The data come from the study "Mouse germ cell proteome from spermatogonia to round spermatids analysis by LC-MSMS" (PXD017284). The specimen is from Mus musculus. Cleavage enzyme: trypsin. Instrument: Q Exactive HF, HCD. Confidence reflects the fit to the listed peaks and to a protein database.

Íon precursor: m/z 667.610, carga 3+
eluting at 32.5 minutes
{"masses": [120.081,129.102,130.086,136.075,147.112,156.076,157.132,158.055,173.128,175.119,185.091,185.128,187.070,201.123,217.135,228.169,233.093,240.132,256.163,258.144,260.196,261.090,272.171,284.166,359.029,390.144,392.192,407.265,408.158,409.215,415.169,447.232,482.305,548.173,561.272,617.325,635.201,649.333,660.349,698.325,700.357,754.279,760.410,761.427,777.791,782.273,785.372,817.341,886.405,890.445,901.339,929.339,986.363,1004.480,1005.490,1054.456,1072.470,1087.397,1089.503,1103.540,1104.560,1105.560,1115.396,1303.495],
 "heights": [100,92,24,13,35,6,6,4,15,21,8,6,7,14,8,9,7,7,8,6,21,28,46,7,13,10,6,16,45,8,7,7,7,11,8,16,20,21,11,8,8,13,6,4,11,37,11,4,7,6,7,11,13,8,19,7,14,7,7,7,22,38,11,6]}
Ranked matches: none found
Precursor neutral mass: 1999.808 Da